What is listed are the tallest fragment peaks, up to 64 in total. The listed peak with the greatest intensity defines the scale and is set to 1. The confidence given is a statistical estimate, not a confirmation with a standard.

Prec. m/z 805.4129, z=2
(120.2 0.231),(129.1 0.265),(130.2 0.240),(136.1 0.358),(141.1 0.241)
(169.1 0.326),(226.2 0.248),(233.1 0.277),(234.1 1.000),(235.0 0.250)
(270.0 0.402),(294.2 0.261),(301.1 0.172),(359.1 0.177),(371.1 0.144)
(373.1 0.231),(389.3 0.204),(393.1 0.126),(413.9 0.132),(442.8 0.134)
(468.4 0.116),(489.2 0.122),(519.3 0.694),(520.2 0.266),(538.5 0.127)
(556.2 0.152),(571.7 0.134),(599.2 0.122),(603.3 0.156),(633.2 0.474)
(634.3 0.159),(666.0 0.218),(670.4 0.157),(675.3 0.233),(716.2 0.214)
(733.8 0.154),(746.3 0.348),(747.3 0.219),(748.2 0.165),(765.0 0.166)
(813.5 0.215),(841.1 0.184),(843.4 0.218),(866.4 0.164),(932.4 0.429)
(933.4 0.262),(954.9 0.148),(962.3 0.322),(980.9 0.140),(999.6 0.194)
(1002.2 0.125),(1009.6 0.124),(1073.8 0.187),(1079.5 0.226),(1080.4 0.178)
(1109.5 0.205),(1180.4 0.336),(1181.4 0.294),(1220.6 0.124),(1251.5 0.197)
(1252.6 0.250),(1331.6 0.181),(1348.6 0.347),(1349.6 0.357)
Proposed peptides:
1. NFPATFWINPQFK | 99%
Theoretical neutral mass: 1608.8089 Da | Precursor error: +1.5 ppm | Cleavages seen: 9 of 12 | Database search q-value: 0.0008 | Residues whose order the peaks leave open: N1-F2, P10-Q11, F12-K13
Identified fragments:
- 129.1: y1-H2O
- 234.1: a2
- 294.2: y2
- 359.1: b3
- 519.3: y4
- 520.2: y4 13C
- 633.2: y5
- 634.3: y5 13C
- 746.3: y6
- 747.3: y6 13C
- 932.4: y7
- 933.4: y7 13C
- 1079.5: y8
- 1080.4: y8 13C
- 1180.4: y9
- 1181.4: y9 13C
- 1251.5: y10
- 1331.6: y11-NH3
- 1348.6: y11
- 1349.6: y11 13C

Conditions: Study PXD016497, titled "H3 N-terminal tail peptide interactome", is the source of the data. The analysed material came from Xenopus laevis. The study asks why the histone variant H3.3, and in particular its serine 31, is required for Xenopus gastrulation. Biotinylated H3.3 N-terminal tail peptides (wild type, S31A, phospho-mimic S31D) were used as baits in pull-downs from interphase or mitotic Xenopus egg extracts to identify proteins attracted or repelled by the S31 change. Sample conditions: material: egg extract; extract: biotinylated H3.3 N-terminal tail peptide pull-down, streptavidin beads. Digestion protease: trypsin. MS instrument: Orbitrap Fusion | fragmentation: HCD. Fragments were measured at unit resolution, so match them within 0.5 m/z.